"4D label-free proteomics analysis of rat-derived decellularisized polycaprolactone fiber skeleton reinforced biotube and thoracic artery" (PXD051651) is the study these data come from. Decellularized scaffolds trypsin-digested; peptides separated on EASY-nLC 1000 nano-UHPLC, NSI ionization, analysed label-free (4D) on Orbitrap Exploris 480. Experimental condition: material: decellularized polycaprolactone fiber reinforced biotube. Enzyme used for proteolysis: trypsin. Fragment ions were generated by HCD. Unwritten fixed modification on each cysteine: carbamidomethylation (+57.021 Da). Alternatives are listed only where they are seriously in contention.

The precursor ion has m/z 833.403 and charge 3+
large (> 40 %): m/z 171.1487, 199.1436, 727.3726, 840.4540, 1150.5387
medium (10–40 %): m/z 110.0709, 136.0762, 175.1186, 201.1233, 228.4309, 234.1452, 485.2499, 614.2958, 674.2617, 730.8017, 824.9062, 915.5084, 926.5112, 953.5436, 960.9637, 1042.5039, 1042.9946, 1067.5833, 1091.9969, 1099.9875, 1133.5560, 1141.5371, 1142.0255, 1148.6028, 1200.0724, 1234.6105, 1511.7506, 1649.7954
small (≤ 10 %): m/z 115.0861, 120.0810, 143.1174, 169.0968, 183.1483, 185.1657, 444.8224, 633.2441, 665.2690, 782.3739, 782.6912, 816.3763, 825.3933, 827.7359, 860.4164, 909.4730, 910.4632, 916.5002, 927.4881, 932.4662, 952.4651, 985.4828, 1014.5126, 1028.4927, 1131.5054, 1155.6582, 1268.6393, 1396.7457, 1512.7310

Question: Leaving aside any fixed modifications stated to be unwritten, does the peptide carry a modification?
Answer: Yes, list deamidation on N4.

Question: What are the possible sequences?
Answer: VVTN(deam)YNSAHDQNSNLLIEYFR
Match confidence: 0.90

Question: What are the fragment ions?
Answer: 110.0709 imm H | 120.0810 imm F | 136.0762 imm Y | 171.1487 a2 | 175.1186 y1 | 199.1436 b2 | 201.1233 int VT | 485.2499 y3 | 614.2958 y4 | 727.3726 y5 | 824.9062 y13++ | 827.7359 precursor-NH3+++ | 840.4540 y6 | 860.4164 y14++ | 952.4651 y16-NH3++ | 953.5436 y7 | 960.9637 y16++ | 1042.5039 y17++ | 1067.5833 y8 | 1099.9875 y18++ | 1141.5371 y19-H2O++ | 1142.0255 y19-NH3++ | 1150.5387 y19++ | 1200.0724 y20++ | 1268.6393 y10 | 1396.7457 y11 | 1511.7506 y12

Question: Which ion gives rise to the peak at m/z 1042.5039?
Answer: The peak at m/z 1042.5039 comes from y17++, that is, the last 17 residues (YNSAHDQNSNLLIEYFR), charge 2+.

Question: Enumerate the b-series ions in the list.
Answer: b2.

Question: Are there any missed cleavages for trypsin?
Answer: The peptide contains none.